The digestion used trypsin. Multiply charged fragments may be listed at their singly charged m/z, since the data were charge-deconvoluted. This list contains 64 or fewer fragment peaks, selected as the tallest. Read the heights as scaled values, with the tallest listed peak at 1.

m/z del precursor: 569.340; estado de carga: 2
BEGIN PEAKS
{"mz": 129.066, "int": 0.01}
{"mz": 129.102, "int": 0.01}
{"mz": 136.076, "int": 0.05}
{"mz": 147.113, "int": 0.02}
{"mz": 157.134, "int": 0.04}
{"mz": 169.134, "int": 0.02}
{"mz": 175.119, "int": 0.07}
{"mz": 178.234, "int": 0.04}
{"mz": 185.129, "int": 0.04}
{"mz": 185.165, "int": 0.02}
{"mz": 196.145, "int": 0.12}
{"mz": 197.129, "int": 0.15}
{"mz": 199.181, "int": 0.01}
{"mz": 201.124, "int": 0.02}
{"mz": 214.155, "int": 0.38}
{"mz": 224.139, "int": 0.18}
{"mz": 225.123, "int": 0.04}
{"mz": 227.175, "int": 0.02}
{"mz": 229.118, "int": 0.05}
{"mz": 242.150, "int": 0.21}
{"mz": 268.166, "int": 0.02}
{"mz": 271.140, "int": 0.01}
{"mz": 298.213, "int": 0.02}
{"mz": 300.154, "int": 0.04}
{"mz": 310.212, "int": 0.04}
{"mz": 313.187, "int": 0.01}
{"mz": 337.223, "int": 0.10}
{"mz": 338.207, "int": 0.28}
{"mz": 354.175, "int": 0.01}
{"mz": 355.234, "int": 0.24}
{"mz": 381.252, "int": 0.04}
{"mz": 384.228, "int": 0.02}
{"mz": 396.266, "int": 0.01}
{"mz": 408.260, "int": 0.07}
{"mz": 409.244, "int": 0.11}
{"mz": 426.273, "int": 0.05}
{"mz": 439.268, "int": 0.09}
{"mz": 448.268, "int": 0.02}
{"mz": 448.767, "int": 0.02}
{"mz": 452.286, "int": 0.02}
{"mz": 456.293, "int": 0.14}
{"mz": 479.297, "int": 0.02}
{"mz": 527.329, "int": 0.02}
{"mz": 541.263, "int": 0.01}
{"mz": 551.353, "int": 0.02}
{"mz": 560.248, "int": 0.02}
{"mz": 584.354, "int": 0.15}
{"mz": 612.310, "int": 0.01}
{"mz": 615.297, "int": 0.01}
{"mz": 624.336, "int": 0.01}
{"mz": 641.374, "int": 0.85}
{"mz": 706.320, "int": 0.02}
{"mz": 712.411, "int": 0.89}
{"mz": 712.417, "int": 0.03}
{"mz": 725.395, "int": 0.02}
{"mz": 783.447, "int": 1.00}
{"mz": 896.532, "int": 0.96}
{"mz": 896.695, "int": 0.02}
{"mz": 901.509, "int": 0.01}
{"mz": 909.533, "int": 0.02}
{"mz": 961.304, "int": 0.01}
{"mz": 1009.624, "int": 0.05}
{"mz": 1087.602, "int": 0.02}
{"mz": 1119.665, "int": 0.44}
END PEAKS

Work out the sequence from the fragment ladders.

The precursor has m/z 569.340 and charge 2+, which gives a neutral mass of 1136.665 Da.

Beginning at water plus a proton (19.018), read the y ions from the C-terminus:
y1 175.119: +156.101 = R
y? 456.293: +281.174 = a gap, not read here
y? 527.329: +71.036 = A
y? 584.354: +57.025 = G
y? 641.374: +57.020 = G
y? 712.411: +71.037 = A
y? 783.447: +71.036 = A
y? 896.532: +113.085 = L/I
y? 1009.624: +113.092 = L/I
From the final y ion to the whole peptide (MH+): 128.05 = Q

Series: b; read from: N-terminus; start: a proton (1.007):
b2 242.150: +241.143 = maybe L/I + Q; order not shown
b3 355.234: +113.084 = L/I
b4 426.273: +71.039 = A

Reading, N- to C-terminus: QLLAAGGA{281.174}R (unresolved stretches are given as masses). Any L could be I.

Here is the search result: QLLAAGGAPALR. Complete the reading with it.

The gap of 281.174 is PAL, calculated 281.174.
The peptide's calculated mass is 1136.667 Da.

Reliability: 0.99
Annotated peaks:
| m/z | ion |
|---|---|
| 129.066 | int(AG) |
| 157.134 | int(LA-CO) |
| 175.119 | y1 |
| 185.129 | int(LA) |
| 199.181 | int(LL-CO) |
| 214.155 | a2 |
| 224.139 | b2-H2O |
| 225.123 | b2-NH3 |
| 227.175 | int(LL) |
| 242.150 | b2 |
| 298.213 | int(LLA) |
| 313.187 | int(LAAG) |
| 337.223 | b3-H2O |
| 338.207 | b3-NH3 |
| 355.234 | b3 |
| 408.260 | b4-H2O |
| 409.244 | b4-NH3 |
| 426.273 | b4 |
| 439.268 | y4-NH3 |
| 448.767 | y10++ |
| 456.293 | y4 |
| 479.297 | b5-H2O |
| 527.329 | y5 |
| 584.354 | y6 |
| 641.374 | y7 |
| 712.411 | y8 |
| 783.447 | y9 |
| 896.532 | y10 |
| 1009.624 | y11 |